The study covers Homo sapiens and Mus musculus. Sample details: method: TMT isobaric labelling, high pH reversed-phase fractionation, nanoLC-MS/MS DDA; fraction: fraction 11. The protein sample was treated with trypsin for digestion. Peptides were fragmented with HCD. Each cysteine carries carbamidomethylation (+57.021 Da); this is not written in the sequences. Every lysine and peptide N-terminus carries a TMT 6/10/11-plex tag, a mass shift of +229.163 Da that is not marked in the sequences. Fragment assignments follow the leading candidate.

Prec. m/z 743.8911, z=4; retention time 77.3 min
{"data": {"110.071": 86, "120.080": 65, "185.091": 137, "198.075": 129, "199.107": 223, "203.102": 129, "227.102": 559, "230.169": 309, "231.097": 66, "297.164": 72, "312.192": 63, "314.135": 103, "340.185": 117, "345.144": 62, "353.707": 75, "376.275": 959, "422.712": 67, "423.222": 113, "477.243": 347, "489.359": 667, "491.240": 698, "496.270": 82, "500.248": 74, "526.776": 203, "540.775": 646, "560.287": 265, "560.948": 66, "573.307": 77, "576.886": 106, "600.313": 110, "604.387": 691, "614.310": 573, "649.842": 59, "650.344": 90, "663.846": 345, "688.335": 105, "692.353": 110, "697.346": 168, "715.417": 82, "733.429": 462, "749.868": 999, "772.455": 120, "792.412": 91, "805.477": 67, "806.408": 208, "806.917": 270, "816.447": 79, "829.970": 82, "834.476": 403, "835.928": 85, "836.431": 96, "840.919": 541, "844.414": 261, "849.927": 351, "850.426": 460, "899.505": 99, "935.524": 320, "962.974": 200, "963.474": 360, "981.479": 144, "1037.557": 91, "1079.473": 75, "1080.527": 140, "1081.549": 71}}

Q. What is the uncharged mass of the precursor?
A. Result 2971.535 Da; calc: (m/z − 1.00728) × 4.

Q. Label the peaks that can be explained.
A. y1 376.28, y2 489.36, y3 604.39, y4 733.43, y5 834.48, y6 935.52, b3 560.29, b4 697.35, b5 844.41, b5++ 422.71, b6 981.48, b6++ 491.24, b7++ 540.78, b8++ 614.31, b9++ 663.85, b10++ 692.35, b11++ 749.87, b11+++ 500.25, b12++ 806.41, b13++ 849.93, b15++ 962.97, y4-H2O 715.42, b13-H2O++ 840.92, SP internal 185.09, PE-CO internal 199.11, TT internal 203.10, PE internal 227.10, TE internal 231.10, SPE internal 314.14, PEI internal 340.19, H immonium 110.07, F immonium 120.08, intact tag 230.17, b12++ isotope 806.92, b13++ isotope 850.43, b15++ isotope 963.47

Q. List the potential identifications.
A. SQDHFHVFVGDLSPEITTEDIK (near certain)

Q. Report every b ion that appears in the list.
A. b3, b4, b5, b6, b7, b8, b9, b10, b11, b12, b13 and b15.

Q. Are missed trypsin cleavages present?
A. Missed cleavages: none.